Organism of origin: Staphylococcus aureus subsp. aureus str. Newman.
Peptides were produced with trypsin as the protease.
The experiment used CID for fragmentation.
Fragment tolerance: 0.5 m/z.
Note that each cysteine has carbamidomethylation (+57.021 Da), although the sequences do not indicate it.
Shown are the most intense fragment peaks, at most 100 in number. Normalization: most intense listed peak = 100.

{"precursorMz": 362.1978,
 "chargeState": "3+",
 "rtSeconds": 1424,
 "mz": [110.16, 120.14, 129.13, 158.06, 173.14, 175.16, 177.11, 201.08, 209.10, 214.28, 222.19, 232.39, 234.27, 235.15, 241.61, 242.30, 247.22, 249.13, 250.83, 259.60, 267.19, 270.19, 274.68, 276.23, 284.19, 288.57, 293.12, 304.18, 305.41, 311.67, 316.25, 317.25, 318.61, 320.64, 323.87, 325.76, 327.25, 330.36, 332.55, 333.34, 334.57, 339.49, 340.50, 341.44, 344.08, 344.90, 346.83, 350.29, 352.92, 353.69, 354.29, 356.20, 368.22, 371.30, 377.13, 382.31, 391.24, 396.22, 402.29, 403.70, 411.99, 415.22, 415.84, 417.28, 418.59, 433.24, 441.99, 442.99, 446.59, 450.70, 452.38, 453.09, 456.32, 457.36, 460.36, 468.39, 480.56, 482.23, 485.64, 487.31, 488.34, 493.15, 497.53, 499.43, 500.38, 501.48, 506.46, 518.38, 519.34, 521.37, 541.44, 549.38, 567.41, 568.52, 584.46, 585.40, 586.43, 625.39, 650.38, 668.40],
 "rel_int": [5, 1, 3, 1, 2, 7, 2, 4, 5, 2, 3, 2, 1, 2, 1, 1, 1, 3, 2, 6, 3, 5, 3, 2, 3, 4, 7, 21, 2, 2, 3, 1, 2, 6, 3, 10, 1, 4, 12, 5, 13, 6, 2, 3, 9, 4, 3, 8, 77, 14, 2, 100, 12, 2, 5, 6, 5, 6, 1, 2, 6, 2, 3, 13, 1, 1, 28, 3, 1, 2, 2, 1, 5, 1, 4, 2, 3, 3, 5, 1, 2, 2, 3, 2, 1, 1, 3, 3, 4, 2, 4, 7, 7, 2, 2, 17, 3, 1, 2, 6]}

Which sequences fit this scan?
  FKGAYTIER - 99%

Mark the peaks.
y1 at 175.16, y2 at 304.18, b6-H2O^2 at 325.76, b6^2 at 334.57, precursor-H2O^3 at 356.20, y3 at 417.28, y4 at 518.38, b5 at 567.41, b5+i at 568.52, b6 at 668.40

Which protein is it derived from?
Peptidyl-tRNA hydrolase (pth, A6QEF5), residues 42 to 50.